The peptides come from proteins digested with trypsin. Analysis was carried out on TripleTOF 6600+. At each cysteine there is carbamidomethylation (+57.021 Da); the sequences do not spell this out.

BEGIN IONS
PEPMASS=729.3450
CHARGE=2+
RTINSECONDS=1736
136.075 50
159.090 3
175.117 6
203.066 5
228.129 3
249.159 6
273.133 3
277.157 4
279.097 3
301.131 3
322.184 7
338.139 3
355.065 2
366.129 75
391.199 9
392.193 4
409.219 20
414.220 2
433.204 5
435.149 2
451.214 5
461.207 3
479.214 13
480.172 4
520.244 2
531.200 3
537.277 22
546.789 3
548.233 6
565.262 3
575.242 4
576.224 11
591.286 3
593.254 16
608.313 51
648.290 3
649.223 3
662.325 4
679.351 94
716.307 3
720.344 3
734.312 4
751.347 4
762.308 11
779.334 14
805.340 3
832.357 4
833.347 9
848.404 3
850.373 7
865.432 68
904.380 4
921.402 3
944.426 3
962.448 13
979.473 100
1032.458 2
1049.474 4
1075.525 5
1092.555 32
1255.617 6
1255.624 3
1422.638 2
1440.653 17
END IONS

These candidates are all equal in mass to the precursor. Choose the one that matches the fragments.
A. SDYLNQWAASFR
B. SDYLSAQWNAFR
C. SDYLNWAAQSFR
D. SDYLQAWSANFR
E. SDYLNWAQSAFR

SDYLNWAAQSFR, option C. b and y ions matched: 13 for A, 9 for B, 18 for C, 9 for D and 15 for E.

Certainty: 0.99
Fragment annotation:
136.08: Imm-Y
159.09: Imm-W
175.12: y(1)
203.07: b(2)
249.16: YL-CO internal
273.13: NW-CO internal
277.16: YL internal
279.10: DY internal
301.13: NW internal
322.18: y(2)
338.14: a(3)
366.13: b(3)
391.20: YLN internal
392.19: y(3)-NH3
409.22: y(3)
461.21: b(4)-H2O
479.21: b(4)
537.28: y(4)
565.26: a(5)
575.24: b(5)-H2O
576.22: b(5)-NH3
591.29: y(5)-NH3
593.25: b(5)
608.31: y(5)
662.33: y(6)-NH3
679.35: y(6)
720.34: precursor-H2O^2
762.31: b(6)-NH3
779.33: b(6)
832.36: b(7)-H2O
833.35: b(7)-NH3
848.40: y(7)-NH3
850.37: b(7)
865.43: y(7)
904.38: b(8)-NH3
921.40: b(8)
962.45: y(8)-NH3
979.47: y(8)
1049.47: b(9)
1075.53: y(9)-NH3
1092.56: y(9)
1255.62: y(10)